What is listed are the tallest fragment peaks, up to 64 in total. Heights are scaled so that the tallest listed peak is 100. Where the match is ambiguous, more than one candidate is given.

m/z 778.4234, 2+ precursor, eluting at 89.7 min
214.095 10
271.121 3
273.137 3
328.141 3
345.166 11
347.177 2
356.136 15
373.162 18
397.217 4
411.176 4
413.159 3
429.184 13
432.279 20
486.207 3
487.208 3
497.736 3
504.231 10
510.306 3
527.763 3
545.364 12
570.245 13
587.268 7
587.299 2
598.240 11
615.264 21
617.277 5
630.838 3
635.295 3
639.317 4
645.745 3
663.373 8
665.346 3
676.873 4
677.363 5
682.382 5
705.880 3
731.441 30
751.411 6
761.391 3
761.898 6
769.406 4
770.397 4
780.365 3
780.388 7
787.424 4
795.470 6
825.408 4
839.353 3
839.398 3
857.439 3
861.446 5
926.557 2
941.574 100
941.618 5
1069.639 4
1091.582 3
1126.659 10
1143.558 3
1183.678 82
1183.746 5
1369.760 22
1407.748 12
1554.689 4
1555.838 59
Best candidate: WWGGQPIWITALK
Probability correct: 0.99
Modified residues: none
Elemental formula: C78H110N18O16
Theoretical neutral mass: 1554.8347 Da
Intensity explained: 67%
Bonds covered: 8 of 12
Peak annotations: [(345.166, "a(2)"), (373.162, "b(2)"), (429.184, "internal WGGQ"), (432.279, "y(4)"), (487.208, "b(4)"), (510.306, "internal PIWI"), (545.364, "y(5)"), (587.268, "a(5)"), (598.240, "b(5)-NH3"), (615.264, "b(5)"), (676.873, "y(12)-NH3++"), (731.441, "y(6)"), (825.408, "b(7)"), (941.574, "y(8)"), (1069.639, "y(9)"), (1126.659, "y(10)"), (1183.678, "y(11)"), (1369.760, "y(12)"), (1555.838, "p")]

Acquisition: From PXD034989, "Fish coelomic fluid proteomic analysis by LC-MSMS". The protease here was trypsin. What were the spectra measured on? timsTOF Pro.